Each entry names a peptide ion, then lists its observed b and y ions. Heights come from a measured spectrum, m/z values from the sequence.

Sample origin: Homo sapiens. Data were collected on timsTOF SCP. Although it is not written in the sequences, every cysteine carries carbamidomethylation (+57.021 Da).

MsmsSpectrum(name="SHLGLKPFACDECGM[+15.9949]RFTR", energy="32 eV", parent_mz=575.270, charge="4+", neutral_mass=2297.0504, peaks=[
    (225.098, 1.000, "b2"),
    (338.182, 0.267, "b3"),
    (395.204, 0.943, "b4"),
    (423.235, 0.229, "y3"),
    (440.756, 0.600, "b8^2+"),
    (508.288, 0.229, "b5"),
    (579.336, 0.305, "y4"),
    (594.250, 0.647, "y9^2+"),
    (709.784, 0.286, "y11^2+"),
    (783.318, 0.400, "y12^2+"),
    (783.393, 0.486, "y6"),
    (831.845, 0.733, "y13^2+")
])

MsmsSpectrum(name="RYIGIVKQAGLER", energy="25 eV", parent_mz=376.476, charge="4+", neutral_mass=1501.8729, peaks=[
    (304.162, 0.524, "y2"),
    (320.172, 0.223, "b2"),
    (401.233, 0.922, "y7^2+"),
    (417.246, 0.563, "y3"),
    (433.256, 0.388, "b3"),
    (474.267, 0.864, "y4"),
    (490.277, 0.301, "b4"),
    (507.309, 0.932, "y9^2+"),
    (545.304, 0.398, "y5"),
    (603.361, 0.388, "b5"),
    (673.363, 1.000, "y6"),
    (702.430, 0.524, "b6"),
    (801.458, 0.650, "y7"),
    (900.526, 0.524, "y8")
])

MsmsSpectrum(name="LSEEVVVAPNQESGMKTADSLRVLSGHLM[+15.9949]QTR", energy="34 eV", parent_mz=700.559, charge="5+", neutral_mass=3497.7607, peaks=[
    (276.134, 0.205, "y4^2+"),
    (330.166, 0.938, "b3"),
    (404.225, 0.643, "y3"),
    (459.209, 0.286, "b4"),
    (558.277, 1.000, "b5"),
    (657.345, 0.625, "b6"),
    (657.359, 0.447, "y11^2+"),
    (756.414, 0.295, "b7"),
    (827.451, 0.482, "b8"),
    (945.457, 0.357, "y8")
])

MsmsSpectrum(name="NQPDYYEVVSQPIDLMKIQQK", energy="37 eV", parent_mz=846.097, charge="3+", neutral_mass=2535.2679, peaks=[
    (243.109, 0.483, "b2"),
    (275.171, 1.000, "y2"),
    (403.230, 0.483, "y3"),
    (455.188, 0.431, "b4"),
    (502.284, 0.440, "y8^2+"),
    (516.314, 0.629, "y4"),
    (607.352, 0.517, "y10^2+"),
    (618.252, 0.172, "b5"),
    (644.409, 0.517, "y5"),
    (671.382, 0.561, "y11^2+"),
    (714.898, 0.388, "y12^2+"),
    (764.432, 0.707, "y13^2+"),
    (775.449, 0.181, "y6"),
    (781.315, 0.172, "b6"),
    (813.966, 0.664, "y14^2+"),
    (878.487, 0.440, "y15^2+"),
    (888.534, 0.466, "y7"),
    (910.358, 0.345, "b7"),
    (1003.560, 0.448, "y8"),
    (1009.426, 0.362, "b8"),
    (1041.551, 0.284, "y17^2+"),
    (1147.590, 0.776, "y19^2+"),
    (1213.697, 0.233, "y10")
])

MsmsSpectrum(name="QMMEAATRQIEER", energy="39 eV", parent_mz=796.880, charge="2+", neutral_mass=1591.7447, peaks=[
    (260.106, 0.517, "b2"),
    (304.162, 1.000, "y2"),
    (391.147, 0.393, "b3"),
    (433.204, 0.933, "y3"),
    (520.189, 0.966, "b4"),
    (546.288, 1.000, "y4"),
    (591.227, 0.405, "b5")
])